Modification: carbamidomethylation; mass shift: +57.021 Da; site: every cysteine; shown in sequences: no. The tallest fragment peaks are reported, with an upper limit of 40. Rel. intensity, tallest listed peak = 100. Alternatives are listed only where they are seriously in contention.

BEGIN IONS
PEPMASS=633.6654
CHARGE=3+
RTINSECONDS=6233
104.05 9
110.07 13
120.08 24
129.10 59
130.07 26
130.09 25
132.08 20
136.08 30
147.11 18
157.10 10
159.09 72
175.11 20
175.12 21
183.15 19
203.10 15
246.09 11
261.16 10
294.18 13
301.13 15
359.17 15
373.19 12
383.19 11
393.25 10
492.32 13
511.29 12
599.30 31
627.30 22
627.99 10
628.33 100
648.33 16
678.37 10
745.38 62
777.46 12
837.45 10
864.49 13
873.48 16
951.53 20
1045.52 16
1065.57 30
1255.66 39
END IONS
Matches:
  WGGMLVPIGDKPSSIADR (very likely, 90%)
Precursor error: +1.2 ppm | Bond coverage: 7 of 17 | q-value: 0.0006
Fragment ions: 175.12 y1, 648.33 y6, 745.38 y7, 373.19 y7²⁺, 873.48 y8, 1045.52 y10, 1255.66 y12, 628.33 y12²⁺, 301.13 b3, 627.99 parent-NH3³⁺, 246.09 internal-GGM, 359.17 internal-GGML, 383.19 internal-PIGD, 511.29 internal-PIGDK, 104.05 Imm-M, 159.09 Imm-W

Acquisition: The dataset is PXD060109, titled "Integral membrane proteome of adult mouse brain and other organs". The sample was obtained from Mus musculus. Proteins were proteolysed with trypsin.